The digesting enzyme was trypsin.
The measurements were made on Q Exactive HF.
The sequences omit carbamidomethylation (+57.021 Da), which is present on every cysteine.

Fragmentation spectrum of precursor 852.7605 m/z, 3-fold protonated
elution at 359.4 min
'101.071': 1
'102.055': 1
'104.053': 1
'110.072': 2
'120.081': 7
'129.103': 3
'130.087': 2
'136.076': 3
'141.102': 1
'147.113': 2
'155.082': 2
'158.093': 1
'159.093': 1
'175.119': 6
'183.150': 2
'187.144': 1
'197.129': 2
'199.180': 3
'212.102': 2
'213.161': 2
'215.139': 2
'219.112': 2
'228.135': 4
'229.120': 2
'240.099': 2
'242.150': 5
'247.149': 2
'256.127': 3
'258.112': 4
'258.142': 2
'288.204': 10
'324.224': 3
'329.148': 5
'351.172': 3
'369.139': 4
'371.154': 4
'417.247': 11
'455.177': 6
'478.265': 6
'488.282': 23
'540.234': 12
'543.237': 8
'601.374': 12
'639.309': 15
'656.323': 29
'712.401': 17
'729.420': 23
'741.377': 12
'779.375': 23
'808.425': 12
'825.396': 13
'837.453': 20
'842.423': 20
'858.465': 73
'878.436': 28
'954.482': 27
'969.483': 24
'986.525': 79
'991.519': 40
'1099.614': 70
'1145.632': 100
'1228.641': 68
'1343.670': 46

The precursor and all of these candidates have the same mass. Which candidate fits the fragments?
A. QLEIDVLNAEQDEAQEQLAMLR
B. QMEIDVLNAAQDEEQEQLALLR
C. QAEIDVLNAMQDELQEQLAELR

C = QAEIDVLNAMQDELQEQLAELR. b and y ions matched: 3 for A, 5 for B and 14 for C.

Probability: 99%
Assignments: {"175.119": "y1 +R", "288.204": "y2 +L", "417.247": "y3 +E", "488.282": "y4 +A", "601.374": "y5 +L", "729.420": "y6 +Q", "858.465": "y7 +E", "986.525": "y8 +Q", "1099.614": "y9 +L", "1228.641": "y10 +E", "1343.670": "y11 +D", "329.148": "b3 +QAE", "656.323": "b6 +IDV", "954.482": "b9 +LNA", "158.093": "y1-NH3", "712.401": "y6-NH3", "969.483": "y8-NH3", "991.519": "y17-H2O²⁺", "540.234": "b5-NH3", "639.309": "b6-NH3", "101.071": "a1", "213.161": "VL internal", "228.135": "LN internal", "229.120": "ID internal", "242.150": "LQ internal", "102.055": "immonium E", "104.053": "immonium M"}